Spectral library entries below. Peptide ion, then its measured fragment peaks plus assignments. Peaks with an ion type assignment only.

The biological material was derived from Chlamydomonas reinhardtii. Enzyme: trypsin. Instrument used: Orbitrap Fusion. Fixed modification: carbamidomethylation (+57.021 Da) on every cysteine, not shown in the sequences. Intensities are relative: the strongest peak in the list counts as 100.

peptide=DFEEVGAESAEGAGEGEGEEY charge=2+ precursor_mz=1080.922
159.076 18 int SA
182.081 40 y_1
187.071 82 int EG
231.097 6 int EE-CO
235.107 71 a_2
241.081 25 int EE-H2O
244.092 26 int GEG
258.108 15 int GAE
259.092 58 int EE
263.102 59 b_2
270.109 6 int AES-H2O
277.117 16 int FE
288.118 8 int AES
293.112 100 y_2-H2O
298.103 24 int EGE-H2O
311.122 18 y_2
315.129 11 int EGAG
316.113 42 int EGE
340.149 8 int EEV-H2O
345.140 13 int GAES
357.176 8 int EVGA
358.160 14 int EEV
373.134 29 int GEGE
392.144 52 b_3
406.160 18 int FEE
422.157 7 y_3-H2O
479.177 11 y_4-H2O
493.194 8 a_4
497.184 10 y_4
521.187 71 b_4
592.257 6 a_5
602.239 18 b_5-H2O
620.257 20 b_5
659.264 8 b_6-H2O
665.236 10 y_6-H2O
677.277 14 b_6
683.249 26 y_6
730.297 10 b_7-H2O
748.314 25 b_7
812.299 6 y_7
851.308 11 y_8-H2O
859.344 12 b_8-H2O
869.316 29 y_8
877.353 18 b_8
940.358 8 y_9
946.374 8 b_9-H2O
964.386 8 b_9
979.361 9 y_10-H2O
997.374 21 y_10
1017.412 8 b_10-H2O
1126.428 8 y_11
Confidence: almost certain, 99%